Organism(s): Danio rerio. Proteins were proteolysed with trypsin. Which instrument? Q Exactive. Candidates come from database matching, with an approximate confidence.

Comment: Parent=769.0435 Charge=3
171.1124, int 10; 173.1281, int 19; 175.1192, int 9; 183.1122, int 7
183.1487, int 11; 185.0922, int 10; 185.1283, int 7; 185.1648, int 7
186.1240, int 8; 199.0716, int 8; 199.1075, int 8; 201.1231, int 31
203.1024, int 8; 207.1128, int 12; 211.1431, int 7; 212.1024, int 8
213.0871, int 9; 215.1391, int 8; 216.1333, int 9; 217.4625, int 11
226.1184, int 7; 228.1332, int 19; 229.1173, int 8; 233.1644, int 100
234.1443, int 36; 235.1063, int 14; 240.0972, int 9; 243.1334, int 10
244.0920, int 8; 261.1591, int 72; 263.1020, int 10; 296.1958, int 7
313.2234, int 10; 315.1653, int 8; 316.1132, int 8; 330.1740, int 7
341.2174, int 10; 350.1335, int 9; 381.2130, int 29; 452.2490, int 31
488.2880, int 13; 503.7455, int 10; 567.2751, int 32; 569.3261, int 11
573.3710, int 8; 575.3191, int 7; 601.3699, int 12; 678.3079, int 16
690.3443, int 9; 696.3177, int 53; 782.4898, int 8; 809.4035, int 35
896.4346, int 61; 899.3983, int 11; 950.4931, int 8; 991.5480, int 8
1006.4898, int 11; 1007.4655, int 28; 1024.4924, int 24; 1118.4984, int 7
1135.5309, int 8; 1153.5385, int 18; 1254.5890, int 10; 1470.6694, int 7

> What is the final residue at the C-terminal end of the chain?
K (lysine).

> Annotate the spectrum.
* 171.1124 = internal IG
* 173.1281 = internal LS-CO
* 183.1122 = internal LS-H2O
* 185.0922 = internal TT-H2O
* 201.1231 = internal LS
* 203.1024 = internal TT
* 207.1128 = internal SF-CO
* 215.1391 = internal LE-CO
* 216.1333 = y2-H2O
* 228.1332 = internal IGG
* 233.1644 = a2
* 234.1443 = y2
* 235.1063 = internal SF
* 243.1334 = internal LE
* 261.1591 = b2
* 263.1020 = internal FD
* 315.1653 = internal GGLS
* 316.1132 = internal EDA
* 341.2174 = internal IGGL
* 350.1335 = internal SFD
* 381.2130 = y3
* 452.2490 = y4
* 488.2880 = b5
* 503.7455 = y9-H2O^2+
* 567.2751 = y5
* 573.3710 = a6
* 601.3699 = b6
* 696.3177 = y6
* 809.4035 = y7
* 896.4346 = y8
* 950.4931 = b9
* 1006.4898 = y9-H2O
* 1007.4655 = y9-NH3
* 1024.4924 = y9
* 1135.5309 = y10-H2O
* 1153.5385 = y10
* 1254.5890 = y11
* 1470.6694 = y13

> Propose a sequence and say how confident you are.
LFIGGLSFDTTEQSLEDAFSK
Confidence in the match: high

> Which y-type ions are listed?
y2, y3, y4, y5, y6, y7, y8, y9, y10, y11 and y13.